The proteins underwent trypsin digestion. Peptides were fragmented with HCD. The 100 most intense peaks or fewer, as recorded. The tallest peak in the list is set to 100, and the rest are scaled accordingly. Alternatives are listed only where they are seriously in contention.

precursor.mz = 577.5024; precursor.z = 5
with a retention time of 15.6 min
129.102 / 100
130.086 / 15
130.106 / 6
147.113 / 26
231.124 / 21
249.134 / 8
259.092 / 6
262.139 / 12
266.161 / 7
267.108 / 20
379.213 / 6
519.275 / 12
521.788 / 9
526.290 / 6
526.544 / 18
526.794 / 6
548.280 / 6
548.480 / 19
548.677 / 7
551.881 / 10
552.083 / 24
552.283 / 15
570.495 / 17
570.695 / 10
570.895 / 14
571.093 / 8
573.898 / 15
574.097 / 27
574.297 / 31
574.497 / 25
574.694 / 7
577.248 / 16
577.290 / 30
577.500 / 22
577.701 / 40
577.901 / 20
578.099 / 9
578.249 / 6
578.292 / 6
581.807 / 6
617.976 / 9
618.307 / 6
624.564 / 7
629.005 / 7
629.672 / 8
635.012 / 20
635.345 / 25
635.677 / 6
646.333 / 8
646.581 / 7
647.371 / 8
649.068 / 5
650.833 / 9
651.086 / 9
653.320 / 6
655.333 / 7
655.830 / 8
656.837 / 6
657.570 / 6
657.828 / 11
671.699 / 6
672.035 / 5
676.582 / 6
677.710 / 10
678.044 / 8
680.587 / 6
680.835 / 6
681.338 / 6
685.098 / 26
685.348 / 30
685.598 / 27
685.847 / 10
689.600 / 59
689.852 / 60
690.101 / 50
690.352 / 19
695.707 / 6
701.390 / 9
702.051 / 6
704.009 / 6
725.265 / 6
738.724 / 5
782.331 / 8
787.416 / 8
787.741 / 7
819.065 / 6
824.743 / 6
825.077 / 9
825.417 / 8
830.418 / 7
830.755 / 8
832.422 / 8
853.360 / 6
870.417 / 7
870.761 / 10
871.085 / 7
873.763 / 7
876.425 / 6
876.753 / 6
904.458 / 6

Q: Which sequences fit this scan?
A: KHEEEEAKAEREKKEKEQKEKDK
Match probability: 0.99

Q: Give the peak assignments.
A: 147.113 is y1; 262.139 is y2; 519.275 is y4; 647.371 is y5; 635.012 is y15³⁺; 677.710 is y16³⁺; 701.390 is y17³⁺; 787.416 is y19³⁺; 551.881 is y22⁵⁺; 266.161 is b2; 782.331 is b6; 853.360 is b7; 617.976 is b15³⁺; 129.102 is y1-H2O; 130.086 is y1-NH3; 379.213 is y6-H2O²⁺; 249.134 is b2-NH3; 573.898 is parent-H2O⁵⁺; 574.097 is parent-NH3⁵⁺; 577.500 is parent⁵⁺; 130.106 is y1-H2O+i; 552.083 is y22⁵⁺+i; 552.283 is y22⁵⁺+2i; 574.297 is parent-NH3⁵⁺+i; 574.497 is parent-NH3⁵⁺+2i; 574.694 is parent-NH3⁵⁺+3i; 577.701 is parent⁵⁺+i; 577.901 is parent⁵⁺+2i; 578.099 is parent⁵⁺+3i; 618.307 is b15³⁺+i; 635.345 is y15³⁺+i; 635.677 is y15³⁺+2i; 678.044 is y16³⁺+i